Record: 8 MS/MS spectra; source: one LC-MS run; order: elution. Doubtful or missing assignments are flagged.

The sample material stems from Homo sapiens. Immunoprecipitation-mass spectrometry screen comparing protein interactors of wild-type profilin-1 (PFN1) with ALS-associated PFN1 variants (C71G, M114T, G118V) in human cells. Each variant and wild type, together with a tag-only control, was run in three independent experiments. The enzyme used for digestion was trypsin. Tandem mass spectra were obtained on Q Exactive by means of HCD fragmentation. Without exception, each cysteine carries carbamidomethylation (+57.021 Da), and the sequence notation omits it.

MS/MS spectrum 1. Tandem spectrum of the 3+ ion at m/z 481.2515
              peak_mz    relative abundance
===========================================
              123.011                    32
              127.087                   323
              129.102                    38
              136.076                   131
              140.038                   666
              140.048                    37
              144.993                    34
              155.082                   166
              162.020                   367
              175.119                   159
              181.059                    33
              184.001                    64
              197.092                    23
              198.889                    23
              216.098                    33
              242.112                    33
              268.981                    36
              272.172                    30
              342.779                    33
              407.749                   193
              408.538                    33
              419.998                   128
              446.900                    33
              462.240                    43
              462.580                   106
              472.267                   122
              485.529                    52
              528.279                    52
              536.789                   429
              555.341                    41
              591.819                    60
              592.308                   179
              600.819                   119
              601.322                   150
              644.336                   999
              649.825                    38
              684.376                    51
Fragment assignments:
  127.09 a2
  155.08 b2
  175.12 y1
  216.10 int SQ
  242.11 b3
  407.75 y6(2+)
  462.24 y11(3+)
  472.27 y7(2+)
  528.28 y8-NH3(2+)
  536.79 y8(2+)
  555.34 y4-NH3
  591.82 y9-H2O(2+)
  592.31 y9-NH3(2+)
  600.82 y9(2+)
  601.32 y9(2+) isotope
  644.34 y10(2+)
  684.38 y5-NH3
Peptide candidates:
1. GPSQEELEIQRR	0.99
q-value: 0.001 | Measured neutral mass: 1440.733 Da

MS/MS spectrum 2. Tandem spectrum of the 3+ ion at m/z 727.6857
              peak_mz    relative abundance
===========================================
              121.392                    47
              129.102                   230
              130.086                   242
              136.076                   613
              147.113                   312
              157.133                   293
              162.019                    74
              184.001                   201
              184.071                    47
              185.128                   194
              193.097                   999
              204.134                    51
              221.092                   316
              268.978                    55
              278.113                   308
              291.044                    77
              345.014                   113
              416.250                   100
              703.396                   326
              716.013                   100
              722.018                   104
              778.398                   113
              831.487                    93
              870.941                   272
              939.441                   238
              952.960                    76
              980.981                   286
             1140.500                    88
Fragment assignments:
  129.10 y1-H2O
  130.09 y1-NH3
  136.08 imm Y
  147.11 y1
  193.10 a2
  221.09 b2
  278.11 b3
  416.25 y8(2+)
  703.40 y7
  778.40 y16(2+)
  831.49 y8
  870.94 y18(2+)
  980.98 y20(2+)
Peptide candidates:
1. GYGYGQGAGTLSTDKGESLGIK + a sodium ion in place of a proton (+21.982 Da) (site open)	0.40
Measured neutral mass: 2180.035 Da

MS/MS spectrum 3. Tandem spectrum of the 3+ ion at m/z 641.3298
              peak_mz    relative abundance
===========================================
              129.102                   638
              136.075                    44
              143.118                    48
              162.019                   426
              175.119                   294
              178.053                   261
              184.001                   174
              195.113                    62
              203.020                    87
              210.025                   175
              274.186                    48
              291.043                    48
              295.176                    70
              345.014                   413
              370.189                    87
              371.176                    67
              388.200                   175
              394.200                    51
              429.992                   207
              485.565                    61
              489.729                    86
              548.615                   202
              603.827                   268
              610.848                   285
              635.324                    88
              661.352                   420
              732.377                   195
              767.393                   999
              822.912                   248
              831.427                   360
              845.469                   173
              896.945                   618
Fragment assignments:
  175.12 y1
  635.32 parent-NH3(3+)
  767.39 b7
  896.95 y16(2+)
Peptide candidates:
1. KTSAELHEQEKPPSSPR selected as M+1	0.50
2. FLSFRLERHSNICSR	0.15
Measured neutral mass: 1920.968 Da (M+1 peak)

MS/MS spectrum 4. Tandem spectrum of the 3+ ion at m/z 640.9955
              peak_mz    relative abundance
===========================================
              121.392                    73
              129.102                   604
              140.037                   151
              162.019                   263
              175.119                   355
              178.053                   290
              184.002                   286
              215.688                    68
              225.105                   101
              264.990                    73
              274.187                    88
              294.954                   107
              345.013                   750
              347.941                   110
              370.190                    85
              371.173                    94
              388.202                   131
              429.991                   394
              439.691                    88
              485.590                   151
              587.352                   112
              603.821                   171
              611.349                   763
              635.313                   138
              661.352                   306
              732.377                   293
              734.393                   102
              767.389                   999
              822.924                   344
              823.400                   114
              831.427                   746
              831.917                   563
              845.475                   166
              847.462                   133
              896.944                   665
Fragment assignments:
  175.12 y1
  274.19 y2
  370.19 b3-H2O
  371.17 b3-NH3
  388.20 b3
  439.69 b7(2+)
  635.31 parent-NH3(3+)
  732.38 y6
  767.39 y13(2+)
  822.92 y14-NH3(2+)
  831.43 y14(2+)
  845.48 y7
  896.94 y15(2+)
Peptide candidates:
1. KMQPDQQVVINCAIVR, carrying a sodium ion in place of a proton (+21.982 Da) at an undetermined site	0.90
Measured neutral mass: 1919.965 Da

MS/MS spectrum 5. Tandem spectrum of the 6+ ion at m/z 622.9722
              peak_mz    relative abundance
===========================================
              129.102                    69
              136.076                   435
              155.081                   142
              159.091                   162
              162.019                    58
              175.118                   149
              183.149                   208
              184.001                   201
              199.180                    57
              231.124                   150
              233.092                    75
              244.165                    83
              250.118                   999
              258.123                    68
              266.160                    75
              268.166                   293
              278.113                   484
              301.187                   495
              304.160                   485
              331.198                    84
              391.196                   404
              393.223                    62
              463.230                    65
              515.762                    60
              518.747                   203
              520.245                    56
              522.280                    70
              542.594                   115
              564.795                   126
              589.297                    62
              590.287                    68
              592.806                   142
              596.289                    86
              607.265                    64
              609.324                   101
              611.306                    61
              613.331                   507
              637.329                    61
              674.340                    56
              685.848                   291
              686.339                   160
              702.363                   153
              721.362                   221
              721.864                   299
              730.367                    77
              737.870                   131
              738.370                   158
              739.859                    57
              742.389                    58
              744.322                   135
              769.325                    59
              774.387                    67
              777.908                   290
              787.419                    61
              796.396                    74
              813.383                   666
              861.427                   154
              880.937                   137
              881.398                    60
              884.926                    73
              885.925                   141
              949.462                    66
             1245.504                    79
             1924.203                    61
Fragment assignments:
  136.08 imm Y
  175.12 y1
  266.16 b2
  268.17 int PAV
  304.16 y2
  391.20 int INY
  542.59 y14(3+)
  564.80 b10(2+)
  590.29 b16(3+)
  607.27 y5
  744.32 y6
  774.39 b6
  813.38 y14(2+)
  861.43 b7
  884.93 b16(2+)
  1245.50 y10
Peptide candidates:
1. KHPFYTSPAVVM(+15.99)AHGEQPIPGLINYSHHSTDER selected as M+1	0.85
2. KHPFYTSPAVVM(+15.99)AHGEQ(+0.98)PIPGLINYSHHSTDER	0.05
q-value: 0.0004 | Measured neutral mass: 3731.790 Da (M+1 peak)

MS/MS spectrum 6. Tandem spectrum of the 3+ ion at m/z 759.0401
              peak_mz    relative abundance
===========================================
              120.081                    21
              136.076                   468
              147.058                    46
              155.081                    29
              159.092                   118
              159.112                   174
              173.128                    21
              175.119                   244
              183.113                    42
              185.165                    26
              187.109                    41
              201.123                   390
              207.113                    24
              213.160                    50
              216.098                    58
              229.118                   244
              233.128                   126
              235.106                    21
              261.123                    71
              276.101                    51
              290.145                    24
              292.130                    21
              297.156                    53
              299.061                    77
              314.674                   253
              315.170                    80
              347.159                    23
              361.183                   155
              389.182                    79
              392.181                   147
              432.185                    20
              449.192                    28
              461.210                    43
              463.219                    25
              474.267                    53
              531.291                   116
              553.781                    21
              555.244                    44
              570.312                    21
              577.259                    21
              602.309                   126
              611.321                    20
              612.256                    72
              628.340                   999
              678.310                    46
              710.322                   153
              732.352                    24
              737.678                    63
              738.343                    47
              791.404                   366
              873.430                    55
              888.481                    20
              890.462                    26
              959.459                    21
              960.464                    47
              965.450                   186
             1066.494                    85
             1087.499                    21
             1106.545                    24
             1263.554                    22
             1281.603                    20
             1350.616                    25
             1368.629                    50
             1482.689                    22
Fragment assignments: none made
Peptide candidates: no reliable match
Measured neutral mass: 2274.098 Da

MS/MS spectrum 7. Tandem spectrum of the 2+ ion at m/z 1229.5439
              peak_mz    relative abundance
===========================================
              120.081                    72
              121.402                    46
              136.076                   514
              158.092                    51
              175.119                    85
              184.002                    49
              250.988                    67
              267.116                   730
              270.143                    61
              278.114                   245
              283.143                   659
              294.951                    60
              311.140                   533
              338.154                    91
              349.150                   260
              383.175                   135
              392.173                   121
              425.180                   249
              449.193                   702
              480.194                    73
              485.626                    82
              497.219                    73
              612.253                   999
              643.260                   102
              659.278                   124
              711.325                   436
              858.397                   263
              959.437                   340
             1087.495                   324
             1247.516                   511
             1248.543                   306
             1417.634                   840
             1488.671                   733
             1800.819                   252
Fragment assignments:
  120.08 imm F
  136.08 imm Y
  158.09 y1-NH3
  175.12 y1
  278.11 int YGG
  392.17 y3
  449.19 y4
  497.22 b3
  612.25 b4
  711.33 b5
Peptide candidates:
1. WYFDVERNSCNNFIYGGCR selected as M+1	0.75
Measured neutral mass: 2457.073 Da (M+1 peak)

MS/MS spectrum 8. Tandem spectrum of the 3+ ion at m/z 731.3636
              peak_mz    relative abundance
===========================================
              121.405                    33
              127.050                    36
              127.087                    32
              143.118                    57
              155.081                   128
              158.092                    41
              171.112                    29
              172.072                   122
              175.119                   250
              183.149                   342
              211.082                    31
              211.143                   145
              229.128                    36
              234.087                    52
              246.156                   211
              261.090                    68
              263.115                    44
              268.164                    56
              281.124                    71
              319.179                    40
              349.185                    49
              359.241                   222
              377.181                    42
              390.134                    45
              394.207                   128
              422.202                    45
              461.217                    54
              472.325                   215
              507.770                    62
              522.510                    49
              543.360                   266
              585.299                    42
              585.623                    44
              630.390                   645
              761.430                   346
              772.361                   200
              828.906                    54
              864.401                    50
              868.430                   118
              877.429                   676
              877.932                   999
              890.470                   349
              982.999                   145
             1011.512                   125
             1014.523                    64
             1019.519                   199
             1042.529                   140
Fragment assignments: none made
Peptide candidates: unidentified
Measured neutral mass: 2191.069 Da